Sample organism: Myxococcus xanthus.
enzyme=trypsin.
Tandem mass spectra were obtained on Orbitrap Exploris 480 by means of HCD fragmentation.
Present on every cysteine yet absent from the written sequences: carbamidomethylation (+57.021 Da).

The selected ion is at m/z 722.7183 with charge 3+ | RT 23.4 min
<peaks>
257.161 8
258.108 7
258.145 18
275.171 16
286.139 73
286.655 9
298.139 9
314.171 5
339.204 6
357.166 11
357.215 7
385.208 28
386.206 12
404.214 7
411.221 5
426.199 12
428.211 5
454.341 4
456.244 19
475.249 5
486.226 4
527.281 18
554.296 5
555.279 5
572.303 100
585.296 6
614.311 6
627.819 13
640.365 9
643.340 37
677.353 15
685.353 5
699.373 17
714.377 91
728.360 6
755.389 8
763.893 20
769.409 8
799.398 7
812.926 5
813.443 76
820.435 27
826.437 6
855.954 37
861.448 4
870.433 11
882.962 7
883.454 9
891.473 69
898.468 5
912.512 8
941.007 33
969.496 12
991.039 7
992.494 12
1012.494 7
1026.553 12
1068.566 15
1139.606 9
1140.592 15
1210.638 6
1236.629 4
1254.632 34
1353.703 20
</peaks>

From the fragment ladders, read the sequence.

With a charge of 3+, the precursor at m/z 722.7183 amounts to 2165.133 Da as a neutral molecule.

Take water plus a proton (19.018) as the start and read the y series from the C-terminus:
y2 275.171: +256.153 = a gap that fits K + Q (order open)
y3 404.214: +129.043 = E
y4 475.249: +71.035 = A
y5 572.303: +97.054 = P
y6 643.340: +71.037 = A
y7 714.377: +71.037 = A
y8 813.443: +99.066 = V
y9 912.512: +99.069 = V
y10 1026.553: +114.041 = N
Whole peptide (MH+) minus the last y ion: 1139.59 = residues left unassigned

The b series goes from the N-terminus, and its starting value is a proton (1.007):
b? 286.139: +285.132 = a gap that fits E + R, or V + W (order open)
b? 385.208: +99.069 = V
b? 456.244: +71.036 = A
b? 527.281: +71.037 = A
b? 640.365: +113.084 = L/I
b? 769.409: +129.044 = E
b? 826.437: +57.028 = G
b? 883.454: +57.017 = G
b? 1012.494: +129.040 = E
b? 1140.592: +128.098 = K
b? 1254.632: +114.040 = N
b? 1353.703: +99.071 = V

Result: [285.132]VAALEGGEKNVVAAPAE[256.153], incomplete where a mass is shown. Any L could be I.

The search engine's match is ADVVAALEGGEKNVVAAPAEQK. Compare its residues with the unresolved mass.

ADV weighs 285.132, for the gap of 285.132.
QK weighs 256.154, for the gap of 256.153.
Whole peptide: calculated 2165.133 Da, measured 2165.133.

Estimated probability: 99%
Peak annotations: y2-H2O (257.161), internal EQ (258.108), a3 (258.145), y2 (275.171), b3 (286.139), y5^2 (286.655), internal PAE (298.139), internal DVV (314.171), internal VAAP (339.204), a4 (357.215), b4 (385.208), y3-H2O (386.206), y3 (404.214), internal PAEQ (426.199), b5 (456.244), y4 (475.249), b6 (527.281), y5-H2O (554.296), y5-NH3 (555.279), y5 (572.303), b13^2 (627.819), b7 (640.365), y6 (643.340), b14^2 (677.353), y14^2 (699.373), y7 (714.377), y15^2 (763.893), b8 (769.409), y8 (813.443), y16^2 (820.435), b9 (826.437), y17^2 (855.954), y18-NH3^2 (882.962), b10 (883.454), y18^2 (891.473), y9 (912.512), y19^2 (941.007), b11 (1012.494), y10 (1026.553), b12 (1140.592), b13-H2O (1236.629), b13 (1254.632), b14 (1353.703)